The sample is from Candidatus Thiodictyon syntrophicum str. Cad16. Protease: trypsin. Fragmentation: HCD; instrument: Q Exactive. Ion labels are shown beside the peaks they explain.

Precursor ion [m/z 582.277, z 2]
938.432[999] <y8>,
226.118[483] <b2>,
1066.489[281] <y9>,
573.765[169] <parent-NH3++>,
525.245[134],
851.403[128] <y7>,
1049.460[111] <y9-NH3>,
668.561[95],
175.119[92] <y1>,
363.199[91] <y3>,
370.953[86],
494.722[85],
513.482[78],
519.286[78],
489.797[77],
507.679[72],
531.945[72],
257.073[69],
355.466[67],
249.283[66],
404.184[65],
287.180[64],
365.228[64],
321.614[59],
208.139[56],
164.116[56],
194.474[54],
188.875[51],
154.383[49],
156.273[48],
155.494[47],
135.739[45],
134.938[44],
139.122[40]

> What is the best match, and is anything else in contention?
1. PQSSQSWTSR, 99%

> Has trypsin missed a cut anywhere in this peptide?
It has none.

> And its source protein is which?
SAM-dependent methyltransferase (THSYN_28785, A0A2K8UG15), residues 2 to 11.

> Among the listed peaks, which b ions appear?
b2.

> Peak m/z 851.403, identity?
m/z 851.403 is labelled y7, which refers to the last 7 residues (SQSWTSR), charge 1+.